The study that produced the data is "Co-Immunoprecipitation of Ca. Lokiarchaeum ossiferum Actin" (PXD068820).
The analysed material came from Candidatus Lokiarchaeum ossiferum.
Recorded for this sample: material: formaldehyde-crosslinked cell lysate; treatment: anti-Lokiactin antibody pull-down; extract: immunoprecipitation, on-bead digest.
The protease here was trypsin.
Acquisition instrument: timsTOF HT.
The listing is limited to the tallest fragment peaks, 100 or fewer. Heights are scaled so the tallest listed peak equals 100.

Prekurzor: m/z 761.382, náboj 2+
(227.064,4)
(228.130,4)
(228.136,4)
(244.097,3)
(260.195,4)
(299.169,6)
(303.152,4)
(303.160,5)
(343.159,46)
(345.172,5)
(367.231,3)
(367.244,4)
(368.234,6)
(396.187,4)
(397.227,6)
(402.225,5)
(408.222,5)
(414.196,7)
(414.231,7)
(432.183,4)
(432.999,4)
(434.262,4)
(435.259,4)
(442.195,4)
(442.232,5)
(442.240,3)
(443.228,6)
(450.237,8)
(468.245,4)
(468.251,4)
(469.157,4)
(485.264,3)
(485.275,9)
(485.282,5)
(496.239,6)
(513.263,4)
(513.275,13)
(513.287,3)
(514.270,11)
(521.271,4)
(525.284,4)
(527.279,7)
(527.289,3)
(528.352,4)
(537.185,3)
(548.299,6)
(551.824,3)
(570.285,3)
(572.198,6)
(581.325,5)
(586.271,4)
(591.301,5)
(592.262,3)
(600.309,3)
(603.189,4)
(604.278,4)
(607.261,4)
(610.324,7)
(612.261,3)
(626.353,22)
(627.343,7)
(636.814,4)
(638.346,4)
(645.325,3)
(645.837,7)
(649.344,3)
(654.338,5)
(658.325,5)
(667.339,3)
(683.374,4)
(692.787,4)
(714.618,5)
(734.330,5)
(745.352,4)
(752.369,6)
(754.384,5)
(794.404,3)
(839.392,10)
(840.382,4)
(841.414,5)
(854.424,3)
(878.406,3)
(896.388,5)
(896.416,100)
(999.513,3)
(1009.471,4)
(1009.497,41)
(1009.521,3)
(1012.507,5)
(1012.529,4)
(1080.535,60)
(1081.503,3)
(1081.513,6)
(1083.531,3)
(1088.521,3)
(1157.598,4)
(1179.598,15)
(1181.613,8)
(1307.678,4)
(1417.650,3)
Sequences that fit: {"VDQVAIGSCTNSSLK": "99%"}
PTMs: none; Calculated mass: 1520.7505 Da; Share of listed intensity explained: 52%; Protein: 3-isopropylmalate dehydratase large subunit (NEF87_000074, A0ABY6HMI2); Protein positions: 320-334; Species: Candidatus Lokiarchaeum; Neutral mass: 1520.749 Da; Order not shown by the fragments: V1-D2, L14-K15
Interpreted peaks: 228.136 is internal QV, 260.195 is y(2), 343.159 is b(3), 414.196 is internal DQVA, 434.262 is y(4), 442.232 is b(4), 485.275 is a(5), 496.239 is b(5)-NH3, 513.263 is b(5), 548.299 is y(5), 626.353 is b(6), 645.325 is y(13)-H2O++, 649.344 is y(6), 654.338 is y(13)++, 683.374 is b(7), 752.369 is y(7), 839.392 is y(8), 878.406 is y(9)-H2O, 896.416 is y(9), 1009.497 is y(10), 1080.535 is y(11), 1088.521 is b(11), 1179.598 is y(12), 1307.678 is y(13)